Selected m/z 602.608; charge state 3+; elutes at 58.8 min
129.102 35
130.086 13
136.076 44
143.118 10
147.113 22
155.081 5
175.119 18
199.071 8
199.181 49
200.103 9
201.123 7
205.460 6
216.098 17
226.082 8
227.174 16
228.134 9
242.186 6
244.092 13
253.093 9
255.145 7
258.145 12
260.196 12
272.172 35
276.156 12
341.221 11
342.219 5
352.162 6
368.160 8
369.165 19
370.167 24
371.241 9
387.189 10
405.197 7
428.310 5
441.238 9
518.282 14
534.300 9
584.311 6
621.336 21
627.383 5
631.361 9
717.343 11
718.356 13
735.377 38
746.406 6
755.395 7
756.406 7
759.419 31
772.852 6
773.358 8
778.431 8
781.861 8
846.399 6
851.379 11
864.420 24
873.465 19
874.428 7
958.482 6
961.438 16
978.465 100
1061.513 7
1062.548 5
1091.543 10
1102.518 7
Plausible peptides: {"NEEC(pam)DHTQFLIEEK": "leaning"}
Neutral mass: 1804.802 Da
Annotation:
129.102 35 y1-H2O
130.086 13 y1-NH3
136.076 44 n/a
143.118 10 n/a
147.113 22 y1
155.081 5 n/a
175.119 18 n/a
199.071 8 n/a
199.181 49 n/a
200.103 9 n/a
201.123 7 n/a
205.460 6 n/a
216.098 17 a2
226.082 8 b2-H2O
227.174 16 n/a
228.134 9 n/a
242.186 6 n/a
244.092 13 b2
253.093 9 n/a
255.145 7 n/a
258.145 12 y2-H2O
260.196 12 n/a
272.172 35 n/a
276.156 12 y2
341.221 11 n/a
342.219 5 n/a
352.162 6 n/a
368.160 8 n/a
369.165 19 n/a
370.167 24 n/a
371.241 9 n/a
387.189 10 y3-H2O
405.197 7 y3
428.310 5 n/a
441.238 9 n/a
518.282 14 y4
534.300 9 n/a
584.311 6 n/a
621.336 21 n/a
627.383 5 n/a
631.361 9 y5
717.343 11 y11++
718.356 13 n/a
735.377 38 n/a
746.406 6 n/a
755.395 7 n/a
756.406 7 n/a
759.419 31 n/a
772.852 6 y12-H2O++
773.358 8 y12-H2O++ iso1
778.431 8 y6
781.861 8 y12++
846.399 6 n/a
851.379 11 n/a
864.420 24 n/a
873.465 19 n/a
874.428 7 n/a
958.482 6 n/a
961.438 16 n/a
978.465 100 n/a
1061.513 7 n/a
1062.548 5 n/a
1091.543 10 n/a
1102.518 7 n/a

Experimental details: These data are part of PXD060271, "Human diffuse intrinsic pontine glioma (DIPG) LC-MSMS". The sample is from Homo sapiens. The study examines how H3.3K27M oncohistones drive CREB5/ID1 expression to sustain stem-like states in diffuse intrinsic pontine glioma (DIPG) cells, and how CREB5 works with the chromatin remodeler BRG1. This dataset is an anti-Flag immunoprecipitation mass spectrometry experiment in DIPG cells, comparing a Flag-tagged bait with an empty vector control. Experimental condition: material: cells; extract: anti-Flag immunoprecipitation. Protein digestion was performed with trypsin. The fragmentation method was HCD, and the measurements were made on Q Exactive HF.